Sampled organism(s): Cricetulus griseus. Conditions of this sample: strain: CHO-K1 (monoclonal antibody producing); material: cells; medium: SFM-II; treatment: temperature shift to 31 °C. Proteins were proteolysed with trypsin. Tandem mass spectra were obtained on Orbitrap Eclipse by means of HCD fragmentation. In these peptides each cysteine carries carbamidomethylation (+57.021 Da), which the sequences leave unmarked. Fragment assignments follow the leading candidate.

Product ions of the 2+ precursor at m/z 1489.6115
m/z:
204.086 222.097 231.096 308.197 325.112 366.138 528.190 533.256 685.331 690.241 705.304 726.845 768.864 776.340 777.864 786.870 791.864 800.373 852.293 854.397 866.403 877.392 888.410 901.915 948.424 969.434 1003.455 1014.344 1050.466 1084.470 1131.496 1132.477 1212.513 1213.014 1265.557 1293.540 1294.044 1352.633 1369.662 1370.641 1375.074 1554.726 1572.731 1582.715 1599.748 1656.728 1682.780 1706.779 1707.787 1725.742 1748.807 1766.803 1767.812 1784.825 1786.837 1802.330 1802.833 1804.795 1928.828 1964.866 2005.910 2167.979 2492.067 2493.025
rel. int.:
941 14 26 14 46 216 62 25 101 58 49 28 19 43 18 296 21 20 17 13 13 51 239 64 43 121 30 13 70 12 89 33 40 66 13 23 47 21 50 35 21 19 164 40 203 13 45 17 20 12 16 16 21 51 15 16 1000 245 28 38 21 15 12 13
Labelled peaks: Y1 1802.83, oxonium HexNAc 204.09, oxonium HexHexNAc 366.14, Y0 1599.75, y13^2 685.33, b11-NH3 1050.47, Y1^2 901.92, oxonium Hex2HexNAc 528.19, y8 877.39, y13 1369.66, y6 705.30, y7 776.34, y9 948.42, Y2^2 1003.46, b2 231.10, y4 533.26, y13-NH3 1352.63, Y2 2005.91, Y0^2 800.37, Y3 2167.98, int. PPL 308.20, Y5 2492.07, Y3^2 1084.47
Interpretation: TEPPLN[+1378.4757]ATAGDQEEK (90%)
Formula: C118H192N20O68; Calculated monoisotopic mass: 2977.2181 Da; Precursor mass error: -3.2 ppm; Matched intensity: 60%; Neutral mass: 2977.208 Da